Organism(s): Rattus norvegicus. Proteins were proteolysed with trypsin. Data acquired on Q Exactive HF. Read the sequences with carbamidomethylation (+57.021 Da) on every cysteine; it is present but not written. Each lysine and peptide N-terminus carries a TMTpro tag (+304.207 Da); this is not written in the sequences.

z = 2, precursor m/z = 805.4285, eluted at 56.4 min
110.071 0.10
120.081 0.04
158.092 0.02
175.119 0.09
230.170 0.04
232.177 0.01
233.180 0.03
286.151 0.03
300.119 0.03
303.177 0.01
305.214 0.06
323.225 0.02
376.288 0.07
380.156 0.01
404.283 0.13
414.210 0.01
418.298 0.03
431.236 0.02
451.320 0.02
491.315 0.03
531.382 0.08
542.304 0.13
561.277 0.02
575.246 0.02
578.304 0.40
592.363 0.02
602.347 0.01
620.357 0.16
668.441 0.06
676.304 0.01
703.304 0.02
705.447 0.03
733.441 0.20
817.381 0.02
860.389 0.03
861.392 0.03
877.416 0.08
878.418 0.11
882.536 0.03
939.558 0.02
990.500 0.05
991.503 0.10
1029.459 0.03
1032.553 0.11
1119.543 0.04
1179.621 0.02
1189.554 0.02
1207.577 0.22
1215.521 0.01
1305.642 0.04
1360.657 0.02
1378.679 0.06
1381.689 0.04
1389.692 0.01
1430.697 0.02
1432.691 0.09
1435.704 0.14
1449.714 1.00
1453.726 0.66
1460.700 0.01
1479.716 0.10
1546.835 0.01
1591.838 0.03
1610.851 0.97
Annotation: 175.119: y1+ | 303.177: y2+ | 431.236: y3+ | 578.304: y4+ | 877.416: y7+ | 990.500: y8+ | 1119.543: y9+ | 404.283: b1+ | 491.315: b2+ | 620.357: b3+ | 733.441: b4+ | 1032.553: b7+ | 1179.621: b8+ | 158.092: y1-NH3+ | 286.151: y2-NH3+ | 414.210: y3-NH3+ | 561.277: y4-NH3+ | 676.304: y5-NH3+ | 860.389: y7-NH3+ | 1189.554: y10-NH3+ | 602.347: b3-H2O+ | 376.288: a1+ | 592.363: a3+ | 705.447: a4+ | 300.119: internal-PSD | 575.246: internal-PSDFQ | 703.304: internal-PSDFQQ | 120.081: imm(F) | 305.214: cleaved tag
Suggested sequence: VSELPSDFQQR
Posterior probability: 0.99
Formula: C64[13C]7H113N17[15N]2O23; Monoisotopic mass: 1608.8432 Da; Error: -0.5 ppm; Matched intensity: 29%; From protein: Brain-enriched guanylate kinase-associated protein (Begain, O88881); Protein positions: 162-172; Organism: Rattus norvegicus; Residues whose order the peaks leave open: P5-D7